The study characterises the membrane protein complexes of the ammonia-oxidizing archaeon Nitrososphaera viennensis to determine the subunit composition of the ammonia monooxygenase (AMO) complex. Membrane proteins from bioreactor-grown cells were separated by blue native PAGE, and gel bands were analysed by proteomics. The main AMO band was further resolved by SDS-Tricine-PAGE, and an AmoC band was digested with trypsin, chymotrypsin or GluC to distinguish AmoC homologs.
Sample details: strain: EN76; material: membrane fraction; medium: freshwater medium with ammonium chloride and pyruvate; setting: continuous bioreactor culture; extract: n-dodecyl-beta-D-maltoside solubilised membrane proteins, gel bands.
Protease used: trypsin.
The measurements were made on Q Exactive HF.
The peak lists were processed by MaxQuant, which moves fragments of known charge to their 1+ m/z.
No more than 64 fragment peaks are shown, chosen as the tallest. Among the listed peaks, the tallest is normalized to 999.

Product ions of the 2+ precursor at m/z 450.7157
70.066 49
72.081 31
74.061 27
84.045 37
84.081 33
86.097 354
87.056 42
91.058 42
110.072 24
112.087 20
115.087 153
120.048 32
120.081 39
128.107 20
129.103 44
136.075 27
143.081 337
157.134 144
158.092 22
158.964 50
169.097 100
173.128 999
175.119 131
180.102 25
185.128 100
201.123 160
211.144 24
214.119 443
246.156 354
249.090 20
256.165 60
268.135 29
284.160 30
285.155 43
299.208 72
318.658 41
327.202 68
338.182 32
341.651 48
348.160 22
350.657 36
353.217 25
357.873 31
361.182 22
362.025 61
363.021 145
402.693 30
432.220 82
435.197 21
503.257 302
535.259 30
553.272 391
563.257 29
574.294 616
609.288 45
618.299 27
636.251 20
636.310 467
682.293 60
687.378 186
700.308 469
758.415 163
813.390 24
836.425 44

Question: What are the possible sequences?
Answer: SLM(ox)TNYR, near certain, 99%

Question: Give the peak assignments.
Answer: a(2) = 173.128, y(5) = 700.308, y(5)-CH4SO = 636.310, y(4) = 553.272, L/I immonium = 86.097, b(2) = 201.123, y(1) = 175.119, y(5)-H2O = 682.293, y(5)-H2O^2+ = 341.651, N immonium = 87.056, y(5)-CH4SO^2+ = 318.658, y(5)^2+ = 350.657, y(2) = 338.182, b(3)-CH4SO = 284.160, y(4)-H2O = 535.259, y(4)-H2O^2+ = 268.135, Y immonium = 136.075, T immonium = 74.061, y(6) = 813.390, y(1)-NH3 = 158.092, b(3) = 348.160, y(3)-NH3 = 435.197, R-NH3 immonium = 112.087

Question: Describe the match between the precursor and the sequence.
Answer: The error is -0.3 ppm, given a calculated m/z of 450.7158.

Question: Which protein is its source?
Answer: Putative radical SAM domain protein (NVIE_007950, A0A060HI89), residues 16 to 22.